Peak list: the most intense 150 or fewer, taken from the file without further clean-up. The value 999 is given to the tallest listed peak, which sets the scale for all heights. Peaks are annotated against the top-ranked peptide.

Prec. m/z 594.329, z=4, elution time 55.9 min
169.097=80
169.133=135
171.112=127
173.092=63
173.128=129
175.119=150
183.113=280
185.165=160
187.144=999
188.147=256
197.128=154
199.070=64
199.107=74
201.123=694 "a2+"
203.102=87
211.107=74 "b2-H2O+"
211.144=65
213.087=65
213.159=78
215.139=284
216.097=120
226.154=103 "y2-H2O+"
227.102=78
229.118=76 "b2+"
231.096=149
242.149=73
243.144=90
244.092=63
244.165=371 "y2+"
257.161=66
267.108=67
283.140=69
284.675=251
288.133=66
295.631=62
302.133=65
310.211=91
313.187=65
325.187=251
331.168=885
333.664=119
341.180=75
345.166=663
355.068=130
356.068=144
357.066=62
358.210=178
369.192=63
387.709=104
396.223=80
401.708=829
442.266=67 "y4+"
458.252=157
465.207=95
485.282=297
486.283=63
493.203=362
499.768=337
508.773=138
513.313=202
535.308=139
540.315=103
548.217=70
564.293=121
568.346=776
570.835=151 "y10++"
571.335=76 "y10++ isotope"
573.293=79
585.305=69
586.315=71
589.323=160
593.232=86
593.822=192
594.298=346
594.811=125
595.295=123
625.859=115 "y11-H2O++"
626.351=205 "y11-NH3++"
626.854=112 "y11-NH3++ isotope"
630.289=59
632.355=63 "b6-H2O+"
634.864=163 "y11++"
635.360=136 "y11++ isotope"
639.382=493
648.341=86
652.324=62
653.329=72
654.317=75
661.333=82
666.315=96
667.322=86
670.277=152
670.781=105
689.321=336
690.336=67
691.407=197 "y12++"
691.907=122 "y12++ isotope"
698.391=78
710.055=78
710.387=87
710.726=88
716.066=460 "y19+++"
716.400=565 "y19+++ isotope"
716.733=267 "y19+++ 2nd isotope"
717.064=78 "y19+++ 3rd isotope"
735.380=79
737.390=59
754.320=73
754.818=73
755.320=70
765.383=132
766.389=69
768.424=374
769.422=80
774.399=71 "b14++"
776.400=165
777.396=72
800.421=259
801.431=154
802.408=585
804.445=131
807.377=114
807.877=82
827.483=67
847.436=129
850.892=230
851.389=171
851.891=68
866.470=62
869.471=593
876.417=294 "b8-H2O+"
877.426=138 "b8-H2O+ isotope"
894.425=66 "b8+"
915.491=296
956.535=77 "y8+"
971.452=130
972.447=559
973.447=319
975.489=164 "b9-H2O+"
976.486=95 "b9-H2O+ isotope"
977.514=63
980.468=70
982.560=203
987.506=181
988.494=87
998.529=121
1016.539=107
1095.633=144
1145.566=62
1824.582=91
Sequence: EVPRAPEDVIQALEEKKPTPK
Match probability: 0.90
Could also be: n/a
Share of listed intensity explained: 19%
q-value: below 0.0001
Neutral mass: 2373.287 Da
Residues whose order the peaks leave open: E1-V2, P3-D8, A12-L13, E15-K17, P18-T19, P20-K21

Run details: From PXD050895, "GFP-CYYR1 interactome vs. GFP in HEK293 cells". Taxon: Homo sapiens. The sample: strain: HEK293; material: cell lysate; extract: GFP-Trap affinity pull-down. The digest was prepared with trypsin. Which instrument and fragmentation? Q Exactive HF-X and HCD.